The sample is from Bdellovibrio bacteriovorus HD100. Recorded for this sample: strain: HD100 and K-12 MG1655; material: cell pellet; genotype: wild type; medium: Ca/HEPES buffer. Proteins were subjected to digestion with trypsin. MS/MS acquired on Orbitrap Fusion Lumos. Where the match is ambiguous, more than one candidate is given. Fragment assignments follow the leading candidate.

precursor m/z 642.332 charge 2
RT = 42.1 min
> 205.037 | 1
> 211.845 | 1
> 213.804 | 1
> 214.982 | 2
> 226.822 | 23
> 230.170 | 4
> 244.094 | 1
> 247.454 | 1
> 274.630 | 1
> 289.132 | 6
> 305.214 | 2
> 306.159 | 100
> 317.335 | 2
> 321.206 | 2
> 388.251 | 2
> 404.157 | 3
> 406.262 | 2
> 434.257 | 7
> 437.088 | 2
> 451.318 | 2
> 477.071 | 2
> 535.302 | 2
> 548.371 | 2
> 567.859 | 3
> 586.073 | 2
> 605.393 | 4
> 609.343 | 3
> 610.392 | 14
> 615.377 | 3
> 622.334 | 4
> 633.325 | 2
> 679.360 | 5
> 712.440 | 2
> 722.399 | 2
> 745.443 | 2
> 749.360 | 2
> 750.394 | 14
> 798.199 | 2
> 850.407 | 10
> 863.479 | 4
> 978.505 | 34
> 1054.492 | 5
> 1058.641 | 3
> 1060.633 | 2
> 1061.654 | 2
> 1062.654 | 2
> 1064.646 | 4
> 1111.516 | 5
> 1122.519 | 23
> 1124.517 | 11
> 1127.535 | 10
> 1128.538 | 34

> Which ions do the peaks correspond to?
306.159 is y(2) +MR | 749.360 is y(7) | 850.407 is y(8) +T | 434.257 is b(1) +(+304.21)-E | 535.302 is b(2) +T | 622.334 is b(3) +S | 679.360 is b(4) +G | 750.394 is b(5) +A | 863.479 is b(6) +I | 978.505 is b(7) +D | 289.132 is y(2)-NH3 | 404.157 is y(3)-NH3 | 406.262 is a(1) | 722.399 is a(5) | 633.325 is p-H2O++ | 305.214 is cleaved tag

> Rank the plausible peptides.
(+304.21)-ETSGAIDMR (prob. 0.99)

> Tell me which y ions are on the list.
y2, y7 and y8.

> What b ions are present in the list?
b1, b2, b3, b4, b5, b6 and b7.

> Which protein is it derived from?
Cell wall surface anchor family protein (Bd1334, Q6MNC5), residues 62 to 70.

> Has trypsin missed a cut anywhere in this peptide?
No, none.